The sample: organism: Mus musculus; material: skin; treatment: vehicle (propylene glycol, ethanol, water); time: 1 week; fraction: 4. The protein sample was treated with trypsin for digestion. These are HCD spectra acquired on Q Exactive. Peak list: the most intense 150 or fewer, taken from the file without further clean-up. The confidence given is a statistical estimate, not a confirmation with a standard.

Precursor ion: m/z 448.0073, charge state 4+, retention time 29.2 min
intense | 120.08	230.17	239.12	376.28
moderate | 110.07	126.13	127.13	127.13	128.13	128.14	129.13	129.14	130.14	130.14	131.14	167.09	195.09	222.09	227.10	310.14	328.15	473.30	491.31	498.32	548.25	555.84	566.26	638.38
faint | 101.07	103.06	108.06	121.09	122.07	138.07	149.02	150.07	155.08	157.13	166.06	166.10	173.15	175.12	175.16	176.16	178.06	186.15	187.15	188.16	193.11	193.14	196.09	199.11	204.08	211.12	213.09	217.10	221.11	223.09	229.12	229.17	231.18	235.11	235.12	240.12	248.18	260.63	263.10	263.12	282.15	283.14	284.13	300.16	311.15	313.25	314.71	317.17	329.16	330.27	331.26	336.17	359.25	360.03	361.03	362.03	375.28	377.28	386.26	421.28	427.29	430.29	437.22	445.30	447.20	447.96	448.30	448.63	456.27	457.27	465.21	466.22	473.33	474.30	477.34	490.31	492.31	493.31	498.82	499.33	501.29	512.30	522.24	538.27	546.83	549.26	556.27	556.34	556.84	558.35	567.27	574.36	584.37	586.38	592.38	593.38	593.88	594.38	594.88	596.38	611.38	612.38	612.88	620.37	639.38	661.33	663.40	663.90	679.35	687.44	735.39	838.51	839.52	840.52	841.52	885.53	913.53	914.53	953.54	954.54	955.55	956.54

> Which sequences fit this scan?
1. THPETLDK[+229.1629]FDK[+229.1629] (0.99)

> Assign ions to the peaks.
110.07 -> imm. H, 120.08 -> imm. F, 121.09 -> imm. F isotope, 126.13 -> reporter ion, 127.13 -> reporter ion, 127.13 -> reporter ion, 128.13 -> reporter ion, 128.14 -> reporter ion, 129.13 -> reporter ion, 129.14 -> reporter ion, 130.14 -> reporter ion, 130.14 -> reporter ion, 131.14 -> reporter ion, 199.11 -> PE-CO internal, 211.12 -> a2, 221.11 -> b2-H2O, 227.10 -> PE internal, 229.12 -> LD internal, 230.17 -> whole tag, 231.18 -> whole tag isotope, 235.11 -> FD-CO internal, 235.12 -> HP internal, 239.12 -> b2, 240.12 -> b2 isotope, 263.10 -> FD internal, 310.14 -> PET-H2O internal, 311.15 -> PET-H2O internal isotope, 328.15 -> PET internal, 329.16 -> PET internal isotope, 336.17 -> b3, 359.25 -> y1-NH3, 376.28 -> y1, 377.28 -> y1 isotope, 437.22 -> a4, 465.21 -> b4, 466.22 -> b4 isotope, 473.30 -> y2-H2O, 474.30 -> y2-H2O isotope, 491.31 -> y2, 492.31 -> y2 isotope, 493.31 -> y2 2nd isotope, 498.32 -> y4++, 498.82 -> y4++ isotope, 499.33 -> y4++ 2nd isotope, 538.27 -> a5, 546.83 -> y5-H2O++, 548.25 -> b5-H2O, 549.26 -> b5-H2O isotope, 555.84 -> y5++, 556.27 -> PETLD internal, 556.34 -> y5++ isotope, 556.84 -> y5++ 2nd isotope, 566.26 -> b5, 567.27 -> b5 isotope, 586.38 -> LDK[+229.1629] internal, 612.38 -> y6++, 612.88 -> y6++ isotope, 620.37 -> y3-H2O, 638.38 -> y3, 639.38 -> y3 isotope, 661.33 -> b6-H2O, 679.35 -> b6, 735.39 -> DK[+229.1629]FD internal, 913.53 -> PETLDK[+229.1629] internal, 914.53 -> PETLDK[+229.1629] internal isotope

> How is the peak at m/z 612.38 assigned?
m/z 612.38 is assigned as y6++, that is, the last 6 residues (LDKFDK), charge 2+.

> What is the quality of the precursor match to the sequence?
The calculated m/z comes out at 448.0029, for an error of +9.9 ppm.